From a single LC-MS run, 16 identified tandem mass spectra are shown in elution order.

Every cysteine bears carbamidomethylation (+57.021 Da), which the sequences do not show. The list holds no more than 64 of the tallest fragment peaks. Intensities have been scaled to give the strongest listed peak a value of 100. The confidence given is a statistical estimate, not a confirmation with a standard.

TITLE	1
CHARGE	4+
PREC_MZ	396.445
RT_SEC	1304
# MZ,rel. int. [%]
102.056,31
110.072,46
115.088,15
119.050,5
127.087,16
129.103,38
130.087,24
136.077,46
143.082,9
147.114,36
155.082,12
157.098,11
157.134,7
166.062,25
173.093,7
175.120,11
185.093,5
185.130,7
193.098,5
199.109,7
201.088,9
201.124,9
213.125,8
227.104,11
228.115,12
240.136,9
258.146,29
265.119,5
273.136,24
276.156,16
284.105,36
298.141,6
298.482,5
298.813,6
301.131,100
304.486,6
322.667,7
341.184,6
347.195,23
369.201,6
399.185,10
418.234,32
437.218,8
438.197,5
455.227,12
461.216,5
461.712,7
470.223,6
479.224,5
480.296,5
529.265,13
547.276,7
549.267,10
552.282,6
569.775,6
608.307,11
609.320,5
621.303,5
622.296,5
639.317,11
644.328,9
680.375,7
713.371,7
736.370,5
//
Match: YHPDKNPSPEAAEK
Probability: 0.99
Other contenders: none close
Interpreted peaks: 102.056 imm(E), 110.072 imm(H), 115.088 int. AA-CO, 129.103 y1-H2O, 130.087 y1-NH3, 136.077 imm(Y), 143.082 int. AA, 147.114 y1, 157.098 int. PS-CO, 173.093 int. EA-CO, 185.093 int. PS, 199.109 int. PE-CO, 201.088 int. EA, 227.104 int. PE, 258.146 y2-H2O, 273.136 a2, 276.156 y2, 298.141 int. PEA, 301.131 b2, 322.667 y6^2, 341.184 int. PDK, 347.195 y3, 418.234 y4, 455.227 int. PDKN, 461.216 b8-H2O^2, 461.712 b8-NH3^2, 470.223 b8^2, 529.265 y5-H2O, 547.276 y5, 552.282 int. PDKNP, 639.317 int. PDKNPS, 644.328 y6

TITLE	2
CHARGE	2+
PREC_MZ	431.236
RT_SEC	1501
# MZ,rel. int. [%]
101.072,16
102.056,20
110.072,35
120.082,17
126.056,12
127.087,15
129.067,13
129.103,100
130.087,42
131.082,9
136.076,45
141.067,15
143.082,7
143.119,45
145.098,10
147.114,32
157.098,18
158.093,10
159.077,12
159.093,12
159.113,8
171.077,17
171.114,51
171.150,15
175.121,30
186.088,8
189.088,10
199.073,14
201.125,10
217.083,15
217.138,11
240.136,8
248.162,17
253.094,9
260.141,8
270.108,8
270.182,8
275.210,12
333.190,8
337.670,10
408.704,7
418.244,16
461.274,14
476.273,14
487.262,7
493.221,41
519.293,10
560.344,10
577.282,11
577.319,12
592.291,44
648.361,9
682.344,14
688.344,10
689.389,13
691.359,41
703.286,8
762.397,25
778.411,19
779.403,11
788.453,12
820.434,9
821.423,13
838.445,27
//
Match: VAVVCSAR
Probability: 0.99
Other contenders: none close
Interpreted peaks: 143.119 a2, 158.093 y1-NH3, 171.114 b2, 175.121 y1, 270.182 b3, 333.190 y3, 337.670 y6-NH3^2, 493.221 y4, 592.291 y5, 691.359 y6, 762.397 y7

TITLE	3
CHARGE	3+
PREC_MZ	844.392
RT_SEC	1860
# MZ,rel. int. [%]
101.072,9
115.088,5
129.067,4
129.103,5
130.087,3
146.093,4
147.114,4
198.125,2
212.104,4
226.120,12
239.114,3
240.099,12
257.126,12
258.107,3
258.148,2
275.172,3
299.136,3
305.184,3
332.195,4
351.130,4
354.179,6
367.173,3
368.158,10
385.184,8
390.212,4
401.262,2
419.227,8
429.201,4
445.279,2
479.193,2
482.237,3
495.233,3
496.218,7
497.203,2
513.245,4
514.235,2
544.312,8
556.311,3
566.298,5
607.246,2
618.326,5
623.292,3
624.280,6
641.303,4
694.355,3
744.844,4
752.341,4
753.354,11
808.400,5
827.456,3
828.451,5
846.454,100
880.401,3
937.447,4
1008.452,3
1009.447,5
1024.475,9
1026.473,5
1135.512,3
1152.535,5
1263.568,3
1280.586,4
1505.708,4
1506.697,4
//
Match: QQQQQQQEPQQQSENQFSGQK
Probability: 0.99
Other contenders: none close
Interpreted peaks: 101.072 a1, 129.103 y1-H2O, 130.087 y1-NH3, 147.114 y1, 198.125 int. PQ-CO, 226.120 int. PQ, 239.114 b2-H2O, 240.099 b2-NH3, 257.126 b2, 258.107 int. QE, 258.148 y2-NH3, 275.172 y2, 332.195 y3, 354.179 int. PQQ, 367.173 b3-H2O, 368.158 b3-NH3, 385.184 b3, 419.227 y4, 482.237 int. PQQQ, 495.233 b4-H2O, 496.218 b4-NH3, 513.245 b4, 566.298 y5, 623.292 b5-H2O, 624.280 b5-NH3, 641.303 b5, 694.355 y6, 744.844 y13-NH3^2, 752.341 b6-NH3, 753.354 y13^2, 808.400 y7, 880.401 b7-NH3, 937.447 y8, 1008.452 b8-H2O, 1009.447 b8-NH3, 1024.475 y9, 1026.473 b8, 1135.512 y10-NH3, 1152.535 y10, 1263.568 y11-NH3, 1280.586 y11, 1505.708 y13

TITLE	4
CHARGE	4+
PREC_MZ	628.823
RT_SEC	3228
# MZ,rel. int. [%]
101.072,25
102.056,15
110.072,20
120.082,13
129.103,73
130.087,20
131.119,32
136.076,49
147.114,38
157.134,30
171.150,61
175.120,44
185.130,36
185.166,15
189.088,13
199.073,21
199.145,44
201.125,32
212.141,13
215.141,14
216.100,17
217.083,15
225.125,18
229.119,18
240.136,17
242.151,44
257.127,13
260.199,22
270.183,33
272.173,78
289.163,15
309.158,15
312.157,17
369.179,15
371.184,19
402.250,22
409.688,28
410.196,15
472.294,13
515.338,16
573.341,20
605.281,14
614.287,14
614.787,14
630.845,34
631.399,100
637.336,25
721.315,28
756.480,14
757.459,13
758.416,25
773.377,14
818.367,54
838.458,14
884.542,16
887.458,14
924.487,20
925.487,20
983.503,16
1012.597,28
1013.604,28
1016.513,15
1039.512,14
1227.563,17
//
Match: VVAIVESTSGDKVPPNTPSDEQSR
Probability: 0.90
Other contenders: none close
Interpreted peaks: 101.072 imm(Q), 102.056 imm(E), 171.150 a2, 175.120 y1, 199.145 b2, 270.183 b3, 309.158 int. PPN, 409.688 y7^2, 605.281 y11-H2O^2, 614.287 y11^2, 614.787 y11^2 M+1, 721.315 y6, 818.367 y7, 1227.563 y11
Probably co-isolated: LQQQQLIINR (2+, m/z 627.37): 242.151 b2, 289.163 y2, 402.250 y3, 756.480 y6, 884.542 y7, 1012.597 y8

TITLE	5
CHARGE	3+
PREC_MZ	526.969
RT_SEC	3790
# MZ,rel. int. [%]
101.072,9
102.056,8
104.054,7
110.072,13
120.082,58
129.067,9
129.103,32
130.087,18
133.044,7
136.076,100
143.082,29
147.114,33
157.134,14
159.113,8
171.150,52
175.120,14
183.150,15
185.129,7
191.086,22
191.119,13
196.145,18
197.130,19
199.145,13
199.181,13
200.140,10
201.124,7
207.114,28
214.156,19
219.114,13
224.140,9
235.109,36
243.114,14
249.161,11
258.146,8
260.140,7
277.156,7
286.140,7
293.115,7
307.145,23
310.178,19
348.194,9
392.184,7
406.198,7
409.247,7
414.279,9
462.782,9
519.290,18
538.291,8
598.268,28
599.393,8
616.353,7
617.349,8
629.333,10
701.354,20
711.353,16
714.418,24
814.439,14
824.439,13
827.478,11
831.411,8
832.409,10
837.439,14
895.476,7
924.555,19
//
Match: VVDGLGNPIDGKGPIK
Probability: 0.90
Other contenders: none close
Interpreted peaks: 129.103 y1-H2O, 130.087 y1-NH3, 147.114 y1, 171.150 a2, 199.145 b2, 462.782 y9^2, 599.393 y6, 714.418 y7, 924.555 y9

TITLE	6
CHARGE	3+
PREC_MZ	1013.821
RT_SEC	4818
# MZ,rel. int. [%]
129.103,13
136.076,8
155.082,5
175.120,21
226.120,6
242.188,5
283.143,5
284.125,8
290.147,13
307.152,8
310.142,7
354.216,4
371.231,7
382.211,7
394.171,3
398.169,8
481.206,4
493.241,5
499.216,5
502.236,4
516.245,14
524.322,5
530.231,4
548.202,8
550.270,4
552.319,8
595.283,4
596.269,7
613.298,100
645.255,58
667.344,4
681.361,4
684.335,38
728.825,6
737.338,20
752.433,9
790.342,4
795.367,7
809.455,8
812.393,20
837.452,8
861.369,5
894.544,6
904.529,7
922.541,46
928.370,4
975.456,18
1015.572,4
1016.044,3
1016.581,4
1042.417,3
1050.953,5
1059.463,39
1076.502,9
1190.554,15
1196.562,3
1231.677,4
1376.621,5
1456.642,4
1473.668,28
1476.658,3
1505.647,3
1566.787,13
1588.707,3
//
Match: LKEPQGVGLPPDGYDPGENTYQAPPEDR
Probability: 0.99
Other contenders: none close
Interpreted peaks: 136.076 imm(Y), 155.082 int. PG, 175.120 y1, 226.120 int. PQ, 242.188 b2, 283.143 int. PQG, 284.125 int. PGE, 290.147 y2, 307.152 y5^2, 310.142 int. PPD, 371.231 b3, 382.211 int. PQGV, 398.169 int. PGEN, 499.216 y4-NH3, 516.245 y4, 530.231 int. PPDGY, 548.202 int. PDGYD, 552.319 int. PQGVGL, 595.283 y5-H2O, 596.269 y5-NH3, 613.298 y5, 645.255 int. PPDGYD, 684.335 y6, 728.825 y13-NH3^2, 737.338 y13^2, 752.433 b7, 795.367 y7-NH3, 809.455 b8, 812.393 y7, 894.544 a9, 904.529 b9-H2O, 922.541 b9, 975.456 y8, 1050.953 y19-NH3^2, 1059.463 y19^2, 1076.502 y9, 1190.554 y10, 1231.677 b12, 1376.621 y12, 1456.642 y13-NH3, 1473.668 y13, 1566.787 b15, 1588.707 y14

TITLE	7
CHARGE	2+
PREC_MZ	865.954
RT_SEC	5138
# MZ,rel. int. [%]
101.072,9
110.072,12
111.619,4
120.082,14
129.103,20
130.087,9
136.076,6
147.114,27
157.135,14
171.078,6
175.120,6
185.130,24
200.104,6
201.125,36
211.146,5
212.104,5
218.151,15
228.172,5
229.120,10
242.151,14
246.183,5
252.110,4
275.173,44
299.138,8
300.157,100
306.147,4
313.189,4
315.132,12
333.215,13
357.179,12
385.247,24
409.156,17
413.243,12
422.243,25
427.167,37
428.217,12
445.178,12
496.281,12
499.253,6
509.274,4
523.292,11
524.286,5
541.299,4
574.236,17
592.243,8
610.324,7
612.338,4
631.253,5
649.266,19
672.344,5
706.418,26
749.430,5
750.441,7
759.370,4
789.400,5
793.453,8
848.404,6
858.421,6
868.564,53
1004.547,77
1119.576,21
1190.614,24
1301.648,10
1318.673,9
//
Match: LADIQADPNSPLYSVK
Probability: 0.99
Other contenders: none close
Interpreted peaks: 101.072 imm(Q), 129.103 y1-H2O, 130.087 y1-NH3, 136.076 imm(Y), 147.114 y1, 157.135 a2, 185.130 b2, 200.104 int. QA, 201.125 int. DI-CO, 211.146 int. PL, 212.104 int. PN, 228.172 y2-H2O, 229.120 int. DI, 242.151 int. IQ, 246.183 y2, 299.138 int. PNS, 300.157 b3, 313.189 int. IQA, 315.132 int. QAD, 333.215 y3, 357.179 int. DIQ, 385.247 a4, 413.243 b4, 428.217 int. ADIQ, 496.281 y4, 509.274 int. PNSPL, 523.292 b5-H2O, 541.299 b5, 612.338 b6, 672.344 int. PNSPLY, 706.418 y6, 793.453 y7, 1004.547 y9, 1119.576 y10, 1190.614 y11, 1301.648 y12-NH3, 1318.673 y12

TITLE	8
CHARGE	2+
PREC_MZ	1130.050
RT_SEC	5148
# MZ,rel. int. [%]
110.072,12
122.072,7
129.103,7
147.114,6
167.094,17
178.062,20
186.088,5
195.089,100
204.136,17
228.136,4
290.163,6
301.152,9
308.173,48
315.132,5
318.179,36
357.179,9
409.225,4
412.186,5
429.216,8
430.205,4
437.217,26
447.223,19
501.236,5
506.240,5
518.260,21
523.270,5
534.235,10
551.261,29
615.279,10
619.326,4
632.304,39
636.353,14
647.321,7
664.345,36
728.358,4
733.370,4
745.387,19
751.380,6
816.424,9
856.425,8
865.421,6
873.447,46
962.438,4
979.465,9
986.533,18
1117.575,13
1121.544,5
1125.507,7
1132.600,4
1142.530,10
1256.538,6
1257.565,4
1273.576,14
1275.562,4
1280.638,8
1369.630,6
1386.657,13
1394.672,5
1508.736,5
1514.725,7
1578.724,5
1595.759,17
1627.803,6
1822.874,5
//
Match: GHLENISNNYMIGAINAENGK
Probability: 0.99
Other contenders: none close
Interpreted peaks: 110.072 imm(H), 129.103 y1-H2O, 147.114 y1, 167.094 a2, 186.088 int. NA, 195.089 b2, 204.136 y2, 228.136 int. NI, 290.163 b3-H2O, 301.152 y3-NH3, 308.173 b3, 315.132 int. NAE, 318.179 y3, 357.179 int. LEN, 409.225 a4, 429.216 y4-H2O, 437.217 b4, 447.223 y4, 501.236 y5-NH3, 518.260 y5, 523.270 a5, 534.235 b5-NH3, 551.261 b5, 615.279 y6-NH3, 632.304 y6, 636.353 a6, 647.321 b6-NH3, 664.345 b6, 728.358 y7-NH3, 733.370 b7-H2O, 745.387 y7, 751.380 b7, 816.424 y8, 856.425 y9-NH3, 865.421 b8, 873.447 y9, 962.438 b9-NH3, 979.465 b9, 986.533 y10, 1117.575 y11, 1121.544 prec-NH3^2, 1125.507 b10-NH3, 1142.530 b10, 1256.538 b11-NH3, 1273.576 b11, 1280.638 y12, 1369.630 b12-NH3, 1386.657 b12, 1394.672 y13, 1508.736 y14, 1514.725 b14, 1578.724 y15-NH3, 1595.759 y15, 1627.803 b15, 1822.874 y17

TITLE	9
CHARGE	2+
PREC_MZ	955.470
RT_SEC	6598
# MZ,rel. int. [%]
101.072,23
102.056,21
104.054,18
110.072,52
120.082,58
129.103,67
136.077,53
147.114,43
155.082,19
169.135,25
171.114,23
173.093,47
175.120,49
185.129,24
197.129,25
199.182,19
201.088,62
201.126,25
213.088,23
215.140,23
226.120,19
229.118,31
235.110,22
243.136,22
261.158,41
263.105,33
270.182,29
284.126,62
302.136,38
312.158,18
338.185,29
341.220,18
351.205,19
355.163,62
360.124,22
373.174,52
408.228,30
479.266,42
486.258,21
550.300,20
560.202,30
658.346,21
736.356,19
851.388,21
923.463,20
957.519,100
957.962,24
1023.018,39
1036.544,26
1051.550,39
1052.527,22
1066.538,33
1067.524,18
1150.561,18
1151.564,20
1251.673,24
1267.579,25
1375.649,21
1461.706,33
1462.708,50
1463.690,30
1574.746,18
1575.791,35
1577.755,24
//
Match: VPDM(ox)AESITEGTLAAFNK
Probability: 0.99
Other contenders: none close
Interpreted peaks: 102.056 imm(E), 104.054 imm(M), 120.082 imm(F), 129.103 y1-H2O, 147.114 y1, 169.135 a2, 197.129 b2, 261.158 y2, 312.158 b3, 408.228 y3, 479.266 y4, 550.300 y5, 1051.550 y10, 1251.673 y12

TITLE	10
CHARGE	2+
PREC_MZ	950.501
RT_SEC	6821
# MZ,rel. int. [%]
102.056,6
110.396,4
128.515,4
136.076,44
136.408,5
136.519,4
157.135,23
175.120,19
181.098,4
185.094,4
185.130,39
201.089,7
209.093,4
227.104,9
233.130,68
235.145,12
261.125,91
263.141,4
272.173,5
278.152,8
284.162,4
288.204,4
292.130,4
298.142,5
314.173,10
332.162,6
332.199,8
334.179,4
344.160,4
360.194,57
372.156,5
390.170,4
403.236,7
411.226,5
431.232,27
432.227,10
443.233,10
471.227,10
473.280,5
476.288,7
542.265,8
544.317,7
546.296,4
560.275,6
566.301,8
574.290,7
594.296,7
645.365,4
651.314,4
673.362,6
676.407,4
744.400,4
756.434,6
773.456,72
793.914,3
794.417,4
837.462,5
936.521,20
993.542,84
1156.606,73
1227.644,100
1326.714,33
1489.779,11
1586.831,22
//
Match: LAEPYVAYGYPSLSTIR
Probability: 0.99
Other contenders: none close
Interpreted peaks: 102.056 imm(E), 136.076 imm(Y), 157.135 a2, 175.120 y1, 185.094 int. PS, 185.130 b2, 201.089 int. AE, 209.093 int. EP-H2O, 227.104 int. EP, 233.130 int. PY-CO, 235.145 int. YV-CO, 261.125 int. PY, 263.141 int. YV, 288.204 y2, 292.130 int. AYG, 298.142 int. AEP, 314.173 b3, 334.179 int. YVA, 360.194 int. PYV, 372.156 int. EPY-H2O, 390.170 int. EPY, 411.226 b4, 431.232 int. PYVA, 476.288 y4, 546.296 a5, 574.290 b5, 594.296 int. PYVAY, 645.365 a6, 651.314 int. PYVAYG, 673.362 b6, 676.407 y6, 744.400 b7, 756.434 y7-NH3, 773.456 y7, 793.914 y14^2, 794.417 y14^2 M+1, 936.521 y8, 993.542 y9, 1156.606 y10, 1227.644 y11, 1326.714 y12, 1489.779 y13, 1586.831 y14

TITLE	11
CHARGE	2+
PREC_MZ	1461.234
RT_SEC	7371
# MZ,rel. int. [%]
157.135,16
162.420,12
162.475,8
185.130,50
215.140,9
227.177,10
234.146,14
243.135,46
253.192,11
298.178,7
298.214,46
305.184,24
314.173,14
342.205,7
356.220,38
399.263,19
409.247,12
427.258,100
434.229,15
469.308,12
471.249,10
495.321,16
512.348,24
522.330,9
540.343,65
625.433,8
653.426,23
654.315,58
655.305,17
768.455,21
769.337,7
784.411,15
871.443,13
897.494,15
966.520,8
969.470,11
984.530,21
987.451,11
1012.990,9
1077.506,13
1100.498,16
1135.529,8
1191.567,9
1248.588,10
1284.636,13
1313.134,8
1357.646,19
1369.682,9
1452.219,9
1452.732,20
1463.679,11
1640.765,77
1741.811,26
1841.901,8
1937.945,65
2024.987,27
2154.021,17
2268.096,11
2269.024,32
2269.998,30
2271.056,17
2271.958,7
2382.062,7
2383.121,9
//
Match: ALLELLDESPVTPGETRPAYDGYEASK
Probability: 0.99
Other contenders: none close
Interpreted peaks: 157.135 a2, 185.130 b2, 215.140 int. LE-CO, 227.177 int. LL, 234.146 y2, 243.135 int. LE, 298.178 int. PVT, 298.214 b3, 305.184 y3, 342.205 int. LLD, 356.220 int. LLE, 399.263 a4, 409.247 b4-H2O, 427.258 b4, 434.229 y4, 469.308 int. LLEL, 471.249 int. ELLD, 512.348 a5, 522.330 b5-H2O, 540.343 b5, 625.433 a6, 653.426 b6, 654.315 y6, 768.455 b7, 769.337 y7, 897.494 b8, 966.520 b9-H2O, 969.470 y18^2, 984.530 b9, 1012.990 y19^2, 1077.506 y20^2, 1100.498 y10, 1191.567 y22^2, 1357.646 y12, 1452.219 prec-H2O^2, 1452.732 prec-NH3^2, 1640.765 y15, 1741.811 y16, 1937.945 y18, 2154.021 y20, 2269.024 y21

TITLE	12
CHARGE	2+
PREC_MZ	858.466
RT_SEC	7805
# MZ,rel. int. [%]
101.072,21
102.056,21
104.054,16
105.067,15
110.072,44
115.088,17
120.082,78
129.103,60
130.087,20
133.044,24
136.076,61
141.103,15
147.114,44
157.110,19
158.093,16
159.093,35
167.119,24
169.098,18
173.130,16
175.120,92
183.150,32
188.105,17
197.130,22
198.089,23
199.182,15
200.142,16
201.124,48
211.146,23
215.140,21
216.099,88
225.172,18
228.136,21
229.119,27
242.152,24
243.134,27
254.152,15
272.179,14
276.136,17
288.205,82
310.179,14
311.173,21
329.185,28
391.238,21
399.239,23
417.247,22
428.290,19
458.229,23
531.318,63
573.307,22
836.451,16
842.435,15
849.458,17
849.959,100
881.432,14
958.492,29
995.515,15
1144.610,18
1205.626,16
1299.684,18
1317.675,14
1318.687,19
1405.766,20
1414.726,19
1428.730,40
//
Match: RIESITEEIVEELR
Probability: 0.90
Other contenders: none close
Interpreted peaks: 102.056 imm(E), 157.110 y1-H2O, 158.093 y1-NH3, 175.120 y1, 288.205 y2, 399.239 b3, 417.247 y3, 849.458 prec-H2O^2, 849.959 prec-NH3^2, 958.492 b8, 1299.684 b11, 1428.730 b12

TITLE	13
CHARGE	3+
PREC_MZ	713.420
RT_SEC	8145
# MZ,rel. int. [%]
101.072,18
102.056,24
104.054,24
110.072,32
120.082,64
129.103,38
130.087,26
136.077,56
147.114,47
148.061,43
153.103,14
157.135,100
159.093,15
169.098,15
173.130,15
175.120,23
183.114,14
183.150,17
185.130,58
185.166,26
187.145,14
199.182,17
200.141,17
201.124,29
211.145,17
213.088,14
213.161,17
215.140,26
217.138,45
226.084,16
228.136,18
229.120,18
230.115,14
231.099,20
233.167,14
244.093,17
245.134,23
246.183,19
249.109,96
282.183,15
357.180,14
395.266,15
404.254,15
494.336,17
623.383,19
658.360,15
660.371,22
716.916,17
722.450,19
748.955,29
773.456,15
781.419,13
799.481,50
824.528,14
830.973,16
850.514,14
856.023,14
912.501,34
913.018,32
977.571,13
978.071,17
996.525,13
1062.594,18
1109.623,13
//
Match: ALENLTGALFQRPPLISAVK
Probability: 0.90
Other contenders: none close
Interpreted peaks: 101.072 imm(Q), 102.056 imm(E), 120.082 imm(F), 129.103 y1-H2O, 130.087 y1-NH3, 147.114 y1, 157.135 a2, 185.130 b2, 230.115 int. TGA, 246.183 y2, 357.180 int. LEN, 404.254 y4, 748.955 y14^2, 799.481 y15^2, 824.528 y8, 856.023 y16^2, 977.571 y18^2, 978.071 y18^2 M+1
Probably co-isolated: APLLVEVQETVTE (2+, m/z 714.39): 148.061 y1, 169.098 b2, 249.109 y2, 282.183 b3, 395.266 b4, 494.336 b5, 623.383 b6, 722.450 b7, 850.514 b8

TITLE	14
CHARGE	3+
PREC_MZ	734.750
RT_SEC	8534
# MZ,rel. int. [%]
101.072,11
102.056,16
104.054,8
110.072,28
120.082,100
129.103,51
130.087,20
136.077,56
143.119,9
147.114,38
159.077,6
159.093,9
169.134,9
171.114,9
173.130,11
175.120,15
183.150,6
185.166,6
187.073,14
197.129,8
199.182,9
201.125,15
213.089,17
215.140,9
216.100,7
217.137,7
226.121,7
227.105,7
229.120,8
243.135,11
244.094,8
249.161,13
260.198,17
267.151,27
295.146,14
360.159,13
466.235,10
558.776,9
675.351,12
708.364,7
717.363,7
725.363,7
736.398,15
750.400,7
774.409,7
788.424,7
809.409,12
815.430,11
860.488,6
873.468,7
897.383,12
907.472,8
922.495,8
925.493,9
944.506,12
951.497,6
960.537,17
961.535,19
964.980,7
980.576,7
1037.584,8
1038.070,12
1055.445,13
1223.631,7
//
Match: KDMDIVREEIFGPVVTLIK
Probability: 0.90
Other contenders: none close
Interpreted peaks: 102.056 imm(E), 104.054 imm(M), 120.082 imm(F), 129.103 y1-H2O, 130.087 y1-NH3, 147.114 y1, 226.121 b2-H2O, 227.105 b2-NH3, 260.198 y2, 360.159 int. MDI, 558.776 b9^2, 708.364 b12-H2O^2, 717.363 b12^2, 815.430 b14^2, 1037.584 y18^2

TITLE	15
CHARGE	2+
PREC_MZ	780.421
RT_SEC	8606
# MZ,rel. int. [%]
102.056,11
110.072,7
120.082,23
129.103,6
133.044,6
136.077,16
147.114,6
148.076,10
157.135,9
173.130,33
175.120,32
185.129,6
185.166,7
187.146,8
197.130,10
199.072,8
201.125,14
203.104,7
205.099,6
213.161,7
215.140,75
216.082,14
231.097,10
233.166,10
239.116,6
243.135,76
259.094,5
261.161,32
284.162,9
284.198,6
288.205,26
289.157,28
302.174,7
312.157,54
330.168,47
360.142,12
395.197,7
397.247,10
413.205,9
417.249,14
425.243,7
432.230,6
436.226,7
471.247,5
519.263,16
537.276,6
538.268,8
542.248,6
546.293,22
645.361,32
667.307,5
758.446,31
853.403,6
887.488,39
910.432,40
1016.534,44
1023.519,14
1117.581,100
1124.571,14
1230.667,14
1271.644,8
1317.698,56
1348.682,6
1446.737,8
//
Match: IESITEEIVEELR
Probability: 0.90
Other contenders: none close
Interpreted peaks: 102.056 imm(E), 173.130 int. SI-CO, 175.120 y1, 185.166 int. IV-CO, 201.125 int. SI, 203.104 int. TE-CO, 213.161 int. IV, 215.140 a2, 231.097 int. TE, 243.135 b2, 259.094 int. EE, 288.205 y2, 302.174 a3, 312.157 b3-H2O, 330.168 b3, 360.142 int. TEE, 417.249 y3, 425.243 b4-H2O, 471.247 int. EEIV, 546.293 y4, 645.361 y5, 758.446 y6, 887.488 y7, 1016.534 y8, 1117.581 y9, 1230.667 y10, 1317.698 y11, 1446.737 y12

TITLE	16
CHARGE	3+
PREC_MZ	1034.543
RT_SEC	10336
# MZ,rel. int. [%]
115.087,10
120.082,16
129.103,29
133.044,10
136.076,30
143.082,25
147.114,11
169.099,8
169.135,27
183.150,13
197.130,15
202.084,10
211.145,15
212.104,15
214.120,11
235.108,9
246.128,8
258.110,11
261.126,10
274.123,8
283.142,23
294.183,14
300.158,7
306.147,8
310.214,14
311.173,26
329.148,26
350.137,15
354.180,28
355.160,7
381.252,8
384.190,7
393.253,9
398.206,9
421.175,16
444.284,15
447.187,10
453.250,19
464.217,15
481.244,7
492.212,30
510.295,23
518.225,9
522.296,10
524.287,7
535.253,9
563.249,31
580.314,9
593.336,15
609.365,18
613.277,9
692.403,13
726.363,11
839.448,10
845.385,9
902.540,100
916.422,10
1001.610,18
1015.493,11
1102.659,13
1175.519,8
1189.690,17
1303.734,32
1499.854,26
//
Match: AAADYAPNAAVCIISNPVNSTVPIVAEVFK
Probability: 0.99
Other contenders: none close
Interpreted peaks: 115.087 a2, 120.082 imm(F), 129.103 y1-H2O, 133.044 imm(C(cam)), 136.076 imm(Y), 143.082 b2, 147.114 y1, 169.099 int. AP, 183.150 int. PI-CO, 197.130 y3^2, 202.084 int. SN, 211.145 int. PI, 212.104 int. PN, 214.120 b3, 235.108 int. YA, 246.128 int. CI-CO, 258.110 int. AAD, 274.123 int. CI, 283.142 int. APN, 294.183 y2, 300.158 int. VAE, 310.214 int. VPI, 311.173 int. NPV, 329.148 b4, 350.137 int. ADY, 354.180 int. APNA, 381.252 int. PIVA, 393.253 y3, 398.206 int. SNPV, 421.175 int. AADY, 453.250 int. PNAAV, 464.217 a5, 492.212 b5, 510.295 int. PIVAE, 522.296 y4, 535.253 a6, 563.249 b6, 593.336 y5, 609.365 int. PIVAEV, 613.277 int. PNAAVC, 692.403 y6, 845.385 b9, 902.540 y8, 916.422 b10, 1001.610 y9, 1015.493 b11, 1102.659 y10, 1175.519 b12, 1189.690 y11, 1303.734 y12, 1499.854 y14

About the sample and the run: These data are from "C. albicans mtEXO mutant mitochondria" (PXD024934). This sample is of Candida albicans origin. The proteins were cleaved with trypsin. The peptide ions were fragmented by HCD; the mass spectrometer was LTQ Orbitrap Elite.